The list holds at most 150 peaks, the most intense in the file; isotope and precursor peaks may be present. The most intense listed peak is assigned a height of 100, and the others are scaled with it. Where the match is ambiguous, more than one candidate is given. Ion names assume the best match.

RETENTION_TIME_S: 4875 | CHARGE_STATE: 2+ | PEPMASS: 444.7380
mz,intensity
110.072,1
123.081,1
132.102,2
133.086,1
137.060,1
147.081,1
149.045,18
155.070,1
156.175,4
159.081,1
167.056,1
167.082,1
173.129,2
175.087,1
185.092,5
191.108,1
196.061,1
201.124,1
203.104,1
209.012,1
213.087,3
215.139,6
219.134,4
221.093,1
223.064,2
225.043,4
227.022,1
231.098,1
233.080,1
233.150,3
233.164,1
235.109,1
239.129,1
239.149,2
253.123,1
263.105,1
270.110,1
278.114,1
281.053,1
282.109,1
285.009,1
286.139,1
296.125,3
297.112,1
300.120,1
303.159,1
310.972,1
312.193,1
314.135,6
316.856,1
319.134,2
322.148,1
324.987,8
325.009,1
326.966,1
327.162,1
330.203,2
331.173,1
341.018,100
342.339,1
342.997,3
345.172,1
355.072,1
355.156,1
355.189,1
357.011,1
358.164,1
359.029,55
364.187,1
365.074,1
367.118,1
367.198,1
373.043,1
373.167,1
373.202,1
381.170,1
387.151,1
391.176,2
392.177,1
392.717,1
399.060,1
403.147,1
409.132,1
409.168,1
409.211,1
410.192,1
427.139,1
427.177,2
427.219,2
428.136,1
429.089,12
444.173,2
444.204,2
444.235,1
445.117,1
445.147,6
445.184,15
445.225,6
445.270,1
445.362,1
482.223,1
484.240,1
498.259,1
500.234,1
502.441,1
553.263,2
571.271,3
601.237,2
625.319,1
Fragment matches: b2 at 185.092; y2 at 219.134; b6 at 571.271; y1 at 132.102; b6-H2O at 553.263; b4 at 387.151; y2-H2O at 201.124; b3 at 300.120; b3-H2O at 282.109; b5-H2O at 482.223; b5 at 500.234; b2-H2O at 167.082
Ranking: {"SPDSLAVSL": "90%"}
Monoisotopic mass: 887.4600 Da; Share of listed intensity explained: 7%; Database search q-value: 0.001; Protein: Immunoglobulin kappa variable 4-1 (IGKV4-1, P06312); Position in protein: 27-35; Species: Homo sapiens; Measured neutral mass: 887.461 Da

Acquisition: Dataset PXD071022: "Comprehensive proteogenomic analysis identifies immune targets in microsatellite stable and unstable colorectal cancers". This sample is of Homo sapiens origin. The sample: material: primary tumor tissue (rectum); clinical group: rectum adenocarcinoma; extract: HLA class I peptides (W6/32 immunoprecipitation). Measurement was carried out with no protease digestion. The experiment used Orbitrap Ascend as its mass spectrometer.